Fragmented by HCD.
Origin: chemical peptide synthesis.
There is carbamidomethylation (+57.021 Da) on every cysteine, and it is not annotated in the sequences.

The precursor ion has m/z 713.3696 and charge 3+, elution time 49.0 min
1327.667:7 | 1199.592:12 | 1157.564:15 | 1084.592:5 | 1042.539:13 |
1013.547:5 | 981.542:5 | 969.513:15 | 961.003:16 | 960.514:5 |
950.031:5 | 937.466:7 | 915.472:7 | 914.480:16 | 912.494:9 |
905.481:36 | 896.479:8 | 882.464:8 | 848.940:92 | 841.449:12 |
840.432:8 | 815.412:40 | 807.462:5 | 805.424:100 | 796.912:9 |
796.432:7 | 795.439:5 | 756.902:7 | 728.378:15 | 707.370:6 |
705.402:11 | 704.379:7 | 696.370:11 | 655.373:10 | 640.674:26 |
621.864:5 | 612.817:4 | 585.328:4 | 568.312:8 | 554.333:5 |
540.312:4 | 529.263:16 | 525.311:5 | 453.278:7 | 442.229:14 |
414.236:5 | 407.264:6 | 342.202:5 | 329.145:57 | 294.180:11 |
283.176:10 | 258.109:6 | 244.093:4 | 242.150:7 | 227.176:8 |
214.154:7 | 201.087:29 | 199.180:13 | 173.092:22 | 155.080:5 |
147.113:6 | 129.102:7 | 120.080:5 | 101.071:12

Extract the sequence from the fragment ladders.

The precursor at m/z 713.3696, charge 3+, has a neutral mass of 2137.087 Da.

y series (read from the C-terminus; start 19.018, water plus a proton):
y1 147.113: +128.095 = K
y2 294.180: +147.067 = F
y3 407.264: +113.084 = L/I
y4 554.333: +147.069 = F
y5 655.373: +101.040 = T
y6 815.412: +160.039 = C(+57.02)
y7 914.480: +99.068 = V
y8 1042.539: +128.059 = Q
y9 1157.564: +115.025 = D
y11 1327.667: +170.103 = a gap consistent with A + V, or G + L/I
Interval from the last y ion to the full peptide (MH+): 810.43 = a gap that this step does not resolve

Beginning at a proton (1.007), read the b ions from the N-terminus:
b2 201.087: +200.080 = a gap consistent with A + E
b3 329.145: +128.058 = Q
b4 442.229: +113.084 = L/I
b5 529.263: +87.034 = S
b ion 882.464: +353.201 = a gap that this step does not resolve
b ion 981.542: +99.078 = V

Joining the ladders at b 529.263 and y 1327.667: 282.17 = a gap that this step does not resolve
Joining the ladders at b 882.464 and y 1327.667: 71.03 = A

That gives [200.080 Da]QLS[282.17 Da]AVDQVCTFLFK; these steps do not settle the rest. Each L may be isoleucine.

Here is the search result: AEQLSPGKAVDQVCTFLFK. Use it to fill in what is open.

200.080 Da is AE, whose residues add up to 200.080.
282.17 Da is PGK, whose residues add up to 282.169.
The peptide's calculated mass is 2137.088 Da.

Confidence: near certain, 99%
Ions assigned: 101.071 = Q immonium, 120.080 = F immonium, 129.102 = y1-H2O+, 147.113 = y1+, 155.080 = int PG, 173.092 = a2+, 201.087 = b2+, 214.154 = int QL-CO, 242.150 = int QL, 244.093 = int DQ, 258.109 = int EQ, 283.176 = int PGK, 294.180 = y2+, 329.145 = b3+, 407.264 = y3+, 414.236 = a4+, 442.229 = b4+, 453.278 = int PGKAV, 529.263 = b5+, 554.333 = y4+, 568.312 = int PGKAVD, 612.817 = b12++, 655.373 = y5+, 707.370 = prec-H2O+++, 728.378 = y12++, 756.902 = y13++, 796.912 = y14-NH3++, 805.424 = y14++, 815.412 = y6+, 840.432 = y15-NH3++, 848.940 = y15++, 882.464 = b9+, 896.479 = y7-H2O+, 905.481 = y16++, 914.480 = y7+, 960.514 = y17-H2O++, 961.003 = y17-NH3++, 969.513 = y17++, 981.542 = b10+, 1042.539 = y8+, 1157.564 = y9+, 1327.667 = y11+